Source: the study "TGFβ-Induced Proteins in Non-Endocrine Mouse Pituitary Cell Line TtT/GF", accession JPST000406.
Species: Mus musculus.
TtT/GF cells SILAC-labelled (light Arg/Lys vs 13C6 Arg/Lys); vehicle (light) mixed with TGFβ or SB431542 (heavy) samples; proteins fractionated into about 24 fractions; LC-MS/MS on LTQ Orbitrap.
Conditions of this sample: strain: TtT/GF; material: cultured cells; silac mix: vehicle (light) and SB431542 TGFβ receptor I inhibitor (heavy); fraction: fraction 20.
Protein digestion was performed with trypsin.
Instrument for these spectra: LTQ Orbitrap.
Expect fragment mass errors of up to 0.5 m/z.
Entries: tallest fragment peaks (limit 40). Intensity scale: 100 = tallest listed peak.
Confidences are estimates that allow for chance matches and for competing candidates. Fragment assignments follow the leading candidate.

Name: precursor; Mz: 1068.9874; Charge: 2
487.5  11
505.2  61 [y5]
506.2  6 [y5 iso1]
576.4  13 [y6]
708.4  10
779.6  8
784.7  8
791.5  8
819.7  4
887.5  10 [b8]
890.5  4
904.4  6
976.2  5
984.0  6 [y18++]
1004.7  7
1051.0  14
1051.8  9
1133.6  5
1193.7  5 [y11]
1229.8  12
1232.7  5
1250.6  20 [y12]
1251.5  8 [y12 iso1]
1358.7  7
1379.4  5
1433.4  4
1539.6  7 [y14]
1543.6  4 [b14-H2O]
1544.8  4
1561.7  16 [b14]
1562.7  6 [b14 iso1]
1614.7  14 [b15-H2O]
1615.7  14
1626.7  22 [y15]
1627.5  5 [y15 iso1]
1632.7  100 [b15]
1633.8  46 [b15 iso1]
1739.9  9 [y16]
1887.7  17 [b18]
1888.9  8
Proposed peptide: VAQVLSC[Carbamidomethyl]EGEDEDEAPGTPK[Label:13C(6)], probability 99%
Modifications: carbamidomethylation on C7 and a heavy SILAC label on K20 | Elemental formula: C81[13C]6H139N23O37S | Monoisotopic mass: 2135.9624 Da | Precursor mass error: -1.0 ppm | Share of listed intensity explained: 71% | Bond coverage: 9 of 19 | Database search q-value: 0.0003 | Protein match: DNA ligase 1 (Lig1, P37913) | Organism: Mus musculus | Observed mass: 2135.960 Da